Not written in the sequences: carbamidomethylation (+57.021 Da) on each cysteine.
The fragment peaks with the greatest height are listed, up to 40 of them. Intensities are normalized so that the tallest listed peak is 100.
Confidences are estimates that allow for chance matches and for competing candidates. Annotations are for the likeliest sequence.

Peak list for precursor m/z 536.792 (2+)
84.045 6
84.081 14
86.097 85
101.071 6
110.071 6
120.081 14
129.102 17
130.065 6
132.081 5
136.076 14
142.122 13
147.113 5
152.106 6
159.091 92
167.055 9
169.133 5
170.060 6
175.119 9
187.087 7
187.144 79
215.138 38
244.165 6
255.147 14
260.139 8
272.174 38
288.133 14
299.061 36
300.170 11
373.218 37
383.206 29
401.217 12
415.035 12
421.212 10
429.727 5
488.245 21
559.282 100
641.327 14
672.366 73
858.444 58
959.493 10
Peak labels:
| m/z | ion |
|---|---|
| 175.119 | y1 +R |
| 272.174 | y2 +P |
| 373.218 | y3 +T |
| 488.245 | y4 +D |
| 559.282 | y5 +A |
| 672.366 | y6 +L |
| 858.444 | y7 +W |
| 429.727 | y7 2+ |
| 959.493 | y8 +T |
| 215.138 | b2 +LT |
| 401.217 | b3 +W |
| 255.147 | y2-NH3 |
| 421.212 | y7-NH3 2+ |
| 383.206 | b3-H2O |
| 187.144 | a2 |
| 260.139 | int. TW-CO |
| 288.133 | int. TW |
| 300.170 | int. WL |
| 86.097 | imm L/I |
| 159.091 | imm W |
Peptide matches:
  LTWLADTPR | high
Share of listed intensity explained: 78%
Bond coverage: 8 of 8
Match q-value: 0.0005
Neutral mass: 1071.569 Da
Order not fixed by the main ion series: none

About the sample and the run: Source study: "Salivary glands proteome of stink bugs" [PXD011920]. Conditions of this sample: material: salivary glands (mature females); extract: soluble protein, trypsin digest. Proteins were digested with trypsin. The experiment used Q Exactive Plus as its mass spectrometer.